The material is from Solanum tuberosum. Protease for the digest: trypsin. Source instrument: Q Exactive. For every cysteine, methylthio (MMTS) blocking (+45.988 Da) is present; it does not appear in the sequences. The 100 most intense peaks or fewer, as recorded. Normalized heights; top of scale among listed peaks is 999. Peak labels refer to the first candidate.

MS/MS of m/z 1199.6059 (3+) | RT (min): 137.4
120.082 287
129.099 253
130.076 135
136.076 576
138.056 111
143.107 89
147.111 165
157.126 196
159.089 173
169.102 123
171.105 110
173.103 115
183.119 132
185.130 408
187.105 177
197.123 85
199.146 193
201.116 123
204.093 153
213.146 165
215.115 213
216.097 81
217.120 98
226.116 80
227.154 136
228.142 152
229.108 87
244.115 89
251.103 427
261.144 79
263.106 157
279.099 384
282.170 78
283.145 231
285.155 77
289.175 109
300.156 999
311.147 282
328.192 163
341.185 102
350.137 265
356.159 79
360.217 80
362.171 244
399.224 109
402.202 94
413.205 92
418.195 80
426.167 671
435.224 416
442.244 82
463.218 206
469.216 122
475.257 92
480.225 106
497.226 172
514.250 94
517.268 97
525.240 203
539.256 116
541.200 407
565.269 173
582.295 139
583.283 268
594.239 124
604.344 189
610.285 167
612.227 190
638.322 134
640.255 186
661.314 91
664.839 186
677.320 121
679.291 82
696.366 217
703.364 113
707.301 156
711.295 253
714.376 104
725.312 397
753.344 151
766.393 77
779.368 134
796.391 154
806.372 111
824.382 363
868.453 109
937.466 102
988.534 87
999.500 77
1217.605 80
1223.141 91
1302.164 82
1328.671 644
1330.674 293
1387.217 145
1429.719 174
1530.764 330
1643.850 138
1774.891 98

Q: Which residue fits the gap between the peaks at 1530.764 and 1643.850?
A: The spacing comes out at 113.086. That corresponds to leucine or isoleucine (L/I), residue mass 113.084.

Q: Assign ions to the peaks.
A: 147.111 [y1 +K] | 604.344 [y6] | 988.534 [y9 +NNR] | 1328.671 [y12 +PNE] | 664.839 [y12(2+)] | 1429.719 [y13 +T] | 1530.764 [y14 +T] | 1643.850 [y15 +I] | 1774.891 [y16 +M] | 1223.141 [y24(2+)] | 1302.164 [y26(2+) +GT] | 1330.674 [y27(2+) +G] | 1387.217 [y28(2+) +I] | 185.130 [b2 +LA] | 300.156 [b3 +D] | 463.218 [b4 +Y] | 610.285 [b5 +F] | 725.312 [b6 +D] | 824.382 [b7 +V] | 937.466 [b8 +I] | 707.301 [b6-H2O] | 806.372 [b7-H2O] | 435.224 [a4] | 582.295 [a5] | 796.391 [a7] | 216.097 [int GGT] | 350.137 [int ADY] | 362.171 [int FDV] | 426.167 [int DYF] | 475.257 [int FDVI] | 120.082 [imm F] | 136.076 [imm Y]

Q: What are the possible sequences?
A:
  LADYFDVIGGTGTGGLLTAMITTPNENNRPFAAAK (99%)